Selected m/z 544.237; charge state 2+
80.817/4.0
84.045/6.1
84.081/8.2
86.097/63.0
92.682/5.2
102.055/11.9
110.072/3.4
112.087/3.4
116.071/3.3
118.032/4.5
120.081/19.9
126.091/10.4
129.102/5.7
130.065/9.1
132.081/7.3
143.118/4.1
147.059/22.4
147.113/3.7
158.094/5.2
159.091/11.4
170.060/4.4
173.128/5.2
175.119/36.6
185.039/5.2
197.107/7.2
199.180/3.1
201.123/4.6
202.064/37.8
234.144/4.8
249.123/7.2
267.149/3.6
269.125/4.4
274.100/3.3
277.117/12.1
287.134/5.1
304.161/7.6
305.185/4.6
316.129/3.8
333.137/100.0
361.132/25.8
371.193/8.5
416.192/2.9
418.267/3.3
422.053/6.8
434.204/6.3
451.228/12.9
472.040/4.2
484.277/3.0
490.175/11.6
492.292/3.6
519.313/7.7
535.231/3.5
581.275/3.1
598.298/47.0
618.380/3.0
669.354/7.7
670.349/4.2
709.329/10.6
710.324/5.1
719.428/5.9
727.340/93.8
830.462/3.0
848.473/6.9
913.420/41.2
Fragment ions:
* 175.12 = y1 +R
* 304.16 = y2 +E
* 451.23 = y3 +F
* 598.30 = y4 +F
* 727.34 = y5 +E
* 913.42 = y6 +W
* 361.13 = b2 +(carb)-MW
* 490.18 = b3 +E
* 158.09 = y1-NH3
* 287.13 = y2-NH3
* 434.20 = y3-NH3
* 581.28 = y4-NH3
* 709.33 = y5-H2O
* 147.06 = a1
* 333.14 = a2
* 535.23 = precursor-H2O 2+
* 249.12 = internal-EF-CO
* 277.12 = internal-EF
* 316.13 = internal-WE
* 84.05 = Imm-E-H2O
* 102.06 = Imm-E
* 112.09 = Imm-R-NH3
* 120.08 = Imm-F
* 159.09 = Imm-W
Leading candidate: (carb)-MWEFFER
Probability correct: 85%
PTMs: carbamylation on the N-terminus | Molecular formula: C51H66N12O13S | Residues whose order the peaks leave open: none

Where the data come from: The sample: method: data-dependent acquisition. Proteins were digested with trypsin. Fragmentation type: HCD.